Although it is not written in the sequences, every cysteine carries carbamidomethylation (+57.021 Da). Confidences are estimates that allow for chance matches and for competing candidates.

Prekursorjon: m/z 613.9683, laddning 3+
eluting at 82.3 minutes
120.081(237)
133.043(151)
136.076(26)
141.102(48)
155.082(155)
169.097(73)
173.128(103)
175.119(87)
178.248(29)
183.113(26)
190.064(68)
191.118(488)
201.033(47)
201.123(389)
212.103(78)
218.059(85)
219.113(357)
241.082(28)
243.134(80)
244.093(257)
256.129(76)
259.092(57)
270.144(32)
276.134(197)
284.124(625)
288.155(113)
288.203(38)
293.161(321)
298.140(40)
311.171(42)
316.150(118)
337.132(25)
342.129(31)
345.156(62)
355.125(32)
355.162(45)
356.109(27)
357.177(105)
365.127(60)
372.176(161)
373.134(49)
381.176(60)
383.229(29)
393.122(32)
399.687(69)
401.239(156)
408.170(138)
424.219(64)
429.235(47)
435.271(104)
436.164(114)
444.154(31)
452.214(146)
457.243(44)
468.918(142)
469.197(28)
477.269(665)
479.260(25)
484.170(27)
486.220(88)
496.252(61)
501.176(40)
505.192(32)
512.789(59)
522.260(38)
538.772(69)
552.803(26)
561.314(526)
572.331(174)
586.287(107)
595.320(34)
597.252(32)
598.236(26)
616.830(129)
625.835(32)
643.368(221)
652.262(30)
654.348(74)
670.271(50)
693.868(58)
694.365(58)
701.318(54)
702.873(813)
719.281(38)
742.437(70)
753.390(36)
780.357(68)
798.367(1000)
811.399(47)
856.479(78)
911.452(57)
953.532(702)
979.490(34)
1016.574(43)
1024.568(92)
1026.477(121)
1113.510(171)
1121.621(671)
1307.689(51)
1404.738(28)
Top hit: AFGCPGEPAPNVAHFIR
Estimated confidence: 0.99
PTMs: only the fixed ones; Molecular formula: C83H122N24O22S; Share of listed intensity explained: 62%; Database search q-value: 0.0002; From protein: Inter-alpha-trypsin inhibitor heavy chain H6 (ITIH6, Q6UXX5); Position in protein: 545-561; Species: Homo sapiens; Measured neutral mass: 1838.883 Da; Stretches of unproven order: A1-F2
Peaks accounted for:
ion	m/z
Imm-F	120.081
Imm-C(cam)	133.043
int PA-CO	141.102
int PG	155.082
int PA	169.097
y1	175.119
int GC-CO	190.064
a2	191.118
int PN	212.103
int GC	218.059
b2	219.113
b3	276.134
int PGE	284.124
y2	288.203
int EPA	298.140
int PNV	311.171
int GEPA	355.162
int FGC	365.127
int PGEP	381.176
a4	408.170
y3	435.271
b4	436.164
int CPGE	444.154
int PGEPA	452.214
y8++	477.269
int PAPNV	479.260
y9++	512.789
y14+++	522.260
y10-NH3++	552.803
y10++	561.314
y4	572.331
y11-H2O++	616.830
y11++	625.835
y5	643.368
y12++	654.348
y13-H2O++	693.868
y13-NH3++	694.365
y13++	702.873
b7	719.281
y6	742.437
y15++	811.399
y7	856.479
y8	953.532
y9	1024.568
y10	1121.621
y12	1307.689
y13	1404.738

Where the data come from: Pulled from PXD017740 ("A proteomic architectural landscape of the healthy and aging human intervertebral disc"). The sample was prepared from Homo sapiens. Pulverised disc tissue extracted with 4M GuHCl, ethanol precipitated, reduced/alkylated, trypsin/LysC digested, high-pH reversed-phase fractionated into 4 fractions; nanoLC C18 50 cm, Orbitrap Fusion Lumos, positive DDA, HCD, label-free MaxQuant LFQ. enzyme=trypsin. Spectra were recorded on Orbitrap Fusion Lumos using HCD fragmentation.